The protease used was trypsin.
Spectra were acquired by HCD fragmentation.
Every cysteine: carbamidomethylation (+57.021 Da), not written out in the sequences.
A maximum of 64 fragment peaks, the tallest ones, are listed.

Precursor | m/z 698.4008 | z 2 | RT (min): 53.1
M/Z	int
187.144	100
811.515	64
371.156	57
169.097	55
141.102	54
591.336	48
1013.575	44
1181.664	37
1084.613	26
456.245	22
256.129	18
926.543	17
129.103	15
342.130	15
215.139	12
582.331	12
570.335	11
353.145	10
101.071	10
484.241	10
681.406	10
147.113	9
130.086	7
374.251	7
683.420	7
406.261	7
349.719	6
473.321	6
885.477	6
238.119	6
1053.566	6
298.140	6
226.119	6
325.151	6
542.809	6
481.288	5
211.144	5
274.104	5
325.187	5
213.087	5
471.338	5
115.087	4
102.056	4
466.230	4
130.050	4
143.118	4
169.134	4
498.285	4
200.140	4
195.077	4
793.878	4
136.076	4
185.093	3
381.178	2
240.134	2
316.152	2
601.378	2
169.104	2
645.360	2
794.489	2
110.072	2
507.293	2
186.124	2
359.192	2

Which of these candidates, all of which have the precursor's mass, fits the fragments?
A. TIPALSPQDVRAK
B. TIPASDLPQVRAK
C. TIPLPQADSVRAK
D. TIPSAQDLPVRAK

The answer is TIPASDLPQVRAK, option B. Count of matched b and y ions: 10 for A, 15 for B, 8 for C and 9 for D.

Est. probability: 0.99
Marked peaks: 187.144 [a2] | 811.515 [y7] | 371.156 [int PASD] | 169.097 [int PA] | 141.102 [int PA-CO] | 591.336 [y11++] | 1013.575 [y9] | 1181.664 [y11] | 1084.613 [y10] | 256.129 [int PAS] | 926.543 [y8] | 129.103 [y1-H2O] | 215.139 [b2] | 582.331 [y11-H2O++] | 101.071 [immonium Q] | 484.241 [int PASDL] | 681.406 [y6-NH3] | 147.113 [y1] | 130.086 [y1-NH3] | 374.251 [y3] | 406.261 [y7++] | 349.719 [y6++] | 473.321 [y4] | 238.119 [int PAS-H2O] | 298.140 [int SDL-H2O] | 226.119 [int PQ] | 542.809 [y10++] | 481.288 [int PQVR] | 211.144 [int IP] | 274.104 [int ASD] | 325.187 [int PQV] | 498.285 [y9-H2O++] | 200.140 [y2-H2O] | 316.152 [int SDL] | 601.378 [y5] | 794.489 [y7-NH3] | 507.293 [y9++]